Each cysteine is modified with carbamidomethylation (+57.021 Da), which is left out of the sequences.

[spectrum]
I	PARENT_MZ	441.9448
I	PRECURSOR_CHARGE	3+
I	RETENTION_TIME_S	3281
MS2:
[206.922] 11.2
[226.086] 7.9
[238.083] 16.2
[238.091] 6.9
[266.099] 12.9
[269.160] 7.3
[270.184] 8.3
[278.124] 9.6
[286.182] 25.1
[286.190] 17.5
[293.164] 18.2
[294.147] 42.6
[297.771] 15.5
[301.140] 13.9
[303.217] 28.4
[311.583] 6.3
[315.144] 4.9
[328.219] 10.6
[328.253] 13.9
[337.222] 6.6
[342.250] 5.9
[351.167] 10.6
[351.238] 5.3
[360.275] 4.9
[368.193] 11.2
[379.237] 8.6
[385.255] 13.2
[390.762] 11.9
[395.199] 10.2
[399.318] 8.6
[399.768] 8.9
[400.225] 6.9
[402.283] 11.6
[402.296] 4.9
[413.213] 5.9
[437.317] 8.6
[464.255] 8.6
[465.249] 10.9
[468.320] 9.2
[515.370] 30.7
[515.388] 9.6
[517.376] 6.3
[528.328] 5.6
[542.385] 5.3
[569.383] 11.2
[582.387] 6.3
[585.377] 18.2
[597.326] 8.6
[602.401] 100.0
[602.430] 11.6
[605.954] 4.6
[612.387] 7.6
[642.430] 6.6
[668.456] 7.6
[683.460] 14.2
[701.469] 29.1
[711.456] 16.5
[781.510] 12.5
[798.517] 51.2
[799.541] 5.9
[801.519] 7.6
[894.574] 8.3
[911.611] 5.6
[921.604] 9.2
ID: GNQLLPVSLVKR
Probability correct: 99%
Mods: none
Formula: C59H106N18O16
Monoisotopic mass: 1322.8034 Da
Precursor mass error: +6.9 ppm
Intensity explained: 44%
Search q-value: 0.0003
Peak labels: 303.217 [y2] | 402.283 [y3] | 515.370 [y4] | 602.401 [y5] | 701.469 [y6] | 351.238 [y6^2+] | 798.517 [y7] | 399.768 [y7^2+] | 911.611 [y8] | 413.213 [b4] | 286.190 [y2-NH3] | 385.255 [y3-NH3] | 585.377 [y5-NH3] | 683.460 [y6-H2O] | 390.762 [y7-H2O^2+] | 894.574 [y8-NH3] | 395.199 [b4-H2O]

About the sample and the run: The enzyme used for digestion was trypsin.